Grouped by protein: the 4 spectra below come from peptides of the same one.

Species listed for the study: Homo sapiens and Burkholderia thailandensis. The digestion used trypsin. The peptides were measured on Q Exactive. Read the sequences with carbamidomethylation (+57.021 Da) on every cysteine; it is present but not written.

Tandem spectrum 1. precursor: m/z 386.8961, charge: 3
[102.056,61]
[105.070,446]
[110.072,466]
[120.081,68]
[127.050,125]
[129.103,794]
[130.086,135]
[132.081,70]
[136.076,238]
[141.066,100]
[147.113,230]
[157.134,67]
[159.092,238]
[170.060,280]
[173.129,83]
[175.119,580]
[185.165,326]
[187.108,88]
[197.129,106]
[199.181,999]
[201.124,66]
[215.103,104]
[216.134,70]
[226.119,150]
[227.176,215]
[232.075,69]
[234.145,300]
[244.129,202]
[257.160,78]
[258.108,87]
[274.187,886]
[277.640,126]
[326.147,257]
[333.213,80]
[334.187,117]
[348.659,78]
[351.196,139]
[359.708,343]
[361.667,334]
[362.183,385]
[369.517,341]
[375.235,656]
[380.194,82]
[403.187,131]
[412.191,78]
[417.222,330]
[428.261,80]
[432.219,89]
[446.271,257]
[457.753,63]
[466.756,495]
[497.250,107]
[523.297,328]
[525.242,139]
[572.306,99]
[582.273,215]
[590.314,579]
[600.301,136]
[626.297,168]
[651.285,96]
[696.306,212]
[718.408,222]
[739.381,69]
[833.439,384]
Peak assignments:
147.113  y1
234.145  y2
333.213  y3
590.314  y6
718.408  y7
359.708  y7^2
833.439  y8
417.222  y8^2
466.756  y9^2
523.297  y10^2
227.176  b2
129.103  y1-H2O
130.086  y1-NH3
216.134  y2-H2O
572.306  y6-H2O
351.196  y7-NH3^2
457.753  y9-H2O^2
199.181  a2
257.160  KGA internal
258.108  GAE internal
102.056  immonium E
Candidates, best first:
#1 LLVDKGAEVSK | 99%

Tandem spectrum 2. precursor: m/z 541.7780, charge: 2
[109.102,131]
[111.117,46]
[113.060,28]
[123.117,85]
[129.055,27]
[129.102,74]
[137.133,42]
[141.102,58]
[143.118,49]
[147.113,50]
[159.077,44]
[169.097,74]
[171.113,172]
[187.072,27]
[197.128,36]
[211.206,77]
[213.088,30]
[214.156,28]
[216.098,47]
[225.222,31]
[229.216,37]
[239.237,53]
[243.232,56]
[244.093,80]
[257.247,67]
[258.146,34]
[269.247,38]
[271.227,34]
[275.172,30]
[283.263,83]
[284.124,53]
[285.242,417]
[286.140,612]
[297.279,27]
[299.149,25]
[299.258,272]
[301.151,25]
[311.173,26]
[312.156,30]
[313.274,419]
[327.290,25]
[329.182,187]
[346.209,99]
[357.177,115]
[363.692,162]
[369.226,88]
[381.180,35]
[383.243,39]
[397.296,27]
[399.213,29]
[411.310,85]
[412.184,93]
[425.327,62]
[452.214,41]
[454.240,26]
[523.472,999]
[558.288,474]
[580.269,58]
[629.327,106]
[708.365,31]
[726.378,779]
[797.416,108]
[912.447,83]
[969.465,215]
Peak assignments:
147.113  y1
275.172  y2
346.209  y3
558.288  y5
629.327  y6
726.378  y7
363.692  y7^2
797.416  y8
399.213  y8^2
912.447  y9
969.465  y10
171.113  b2
286.140  b3
357.177  b4
129.102  y1-H2O
329.182  y3-NH3
708.365  y7-H2O
143.118  a2
258.146  a3
141.102  AP-CO internal
159.077  DA-CO internal
169.097  AP internal
187.072  DA internal
213.088  PD internal
244.093  GDA internal
284.124  DAP internal
381.180  PAPD internal
412.184  PDAQ internal
452.214  PAPDA internal
580.269  PAPDAQ internal
Candidates, best first:
#1 IGDAPAPDAQK | 99%

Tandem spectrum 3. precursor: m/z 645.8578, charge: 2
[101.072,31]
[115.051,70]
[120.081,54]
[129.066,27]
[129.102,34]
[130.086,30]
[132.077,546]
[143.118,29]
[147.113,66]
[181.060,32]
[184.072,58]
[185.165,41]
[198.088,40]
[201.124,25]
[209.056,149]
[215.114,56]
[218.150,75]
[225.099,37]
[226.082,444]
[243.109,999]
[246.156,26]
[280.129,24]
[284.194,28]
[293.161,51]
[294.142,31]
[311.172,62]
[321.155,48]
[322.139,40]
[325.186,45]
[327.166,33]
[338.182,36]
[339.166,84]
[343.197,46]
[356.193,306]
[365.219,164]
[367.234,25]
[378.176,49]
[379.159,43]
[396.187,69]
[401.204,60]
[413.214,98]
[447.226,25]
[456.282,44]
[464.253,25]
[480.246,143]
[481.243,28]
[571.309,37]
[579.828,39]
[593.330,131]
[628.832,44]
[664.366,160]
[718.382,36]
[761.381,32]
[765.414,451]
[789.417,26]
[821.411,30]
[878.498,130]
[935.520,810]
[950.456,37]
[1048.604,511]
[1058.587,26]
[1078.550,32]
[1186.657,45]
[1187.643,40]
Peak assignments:
147.113  y1
218.150  y2
365.219  y3
480.246  y4
593.330  y5
664.366  y6
765.414  y7
878.498  y8
935.520  y9
1048.604  y10
243.109  b2
356.193  b3
413.214  b4
129.102  y1-H2O
130.086  y1-NH3
201.124  y2-NH3
579.828  y11-H2O^2
225.099  b2-H2O
226.082  b2-NH3
338.182  b3-H2O
339.166  b3-NH3
396.187  b4-NH3
215.114  a2
343.197  GITA internal
401.204  TALD internal
447.226  ALDF internal
101.072  immonium Q
120.081  immonium F
Candidates, best first:
#1 NQLGITALDFAK | 99%

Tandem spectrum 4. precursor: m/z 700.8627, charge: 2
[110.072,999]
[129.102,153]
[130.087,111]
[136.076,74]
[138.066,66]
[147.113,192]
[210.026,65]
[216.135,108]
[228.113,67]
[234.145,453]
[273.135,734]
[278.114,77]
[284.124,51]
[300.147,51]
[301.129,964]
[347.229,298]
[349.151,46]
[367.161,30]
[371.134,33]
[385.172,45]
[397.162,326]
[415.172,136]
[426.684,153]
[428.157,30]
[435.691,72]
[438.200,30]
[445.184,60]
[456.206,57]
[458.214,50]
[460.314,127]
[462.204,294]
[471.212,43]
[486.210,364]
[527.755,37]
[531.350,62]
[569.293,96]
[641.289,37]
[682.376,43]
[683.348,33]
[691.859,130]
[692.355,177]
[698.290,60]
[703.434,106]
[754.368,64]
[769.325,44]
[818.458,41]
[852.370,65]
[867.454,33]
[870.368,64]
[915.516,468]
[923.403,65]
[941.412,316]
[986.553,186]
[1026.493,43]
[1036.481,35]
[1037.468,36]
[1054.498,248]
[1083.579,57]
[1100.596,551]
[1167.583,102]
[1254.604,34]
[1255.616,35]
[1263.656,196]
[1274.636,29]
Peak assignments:
147.113  y1
234.145  y2
347.229  y3
460.314  y4
531.350  y5
703.434  y7
818.458  y8
915.516  y9
986.553  y10
1100.596  y11
1263.656  y12
301.129  b2
415.172  b3
486.210  b4
698.290  b6
769.325  b7
385.172  b7^2
870.368  b8
435.691  b8^2
941.412  b9
471.212  b9^2
1054.498  b10
527.755  b10^2
1167.583  b11
1254.604  b12
129.102  y1-H2O
130.087  y1-NH3
216.135  y2-H2O
1083.579  y11-NH3
397.162  b3-H2O
852.370  b8-H2O
426.684  b8-H2O^2
923.403  b9-H2O
462.204  b9-H2O^2
1036.481  b10-H2O
1037.468  b10-NH3
273.135  a2
458.214  a4
691.859  prec-H2O^2
692.355  prec-NH3^2
278.114  YN internal
284.124  APD internal
349.151  YNA internal
456.206  PDATA internal
569.293  PDATAI internal
110.072  immonium H
136.076  immonium Y
1255.616  b12 M+1
Candidates, best first:
#1 HYNAPDATAILSK | 99%

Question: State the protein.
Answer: Ankyrin repeats family protein (C7S16_1009, A0AAW9D1P8, Burkholderia thailandensis).

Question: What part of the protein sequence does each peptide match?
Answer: LLVDKGAEVSK (123-133), NQLGITALDFAK (198-209), HYNAPDATAILSK (210-222), IGDAPAPDAQK (227-237).

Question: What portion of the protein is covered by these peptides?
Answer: 47 of 240 amino acid residues (20%).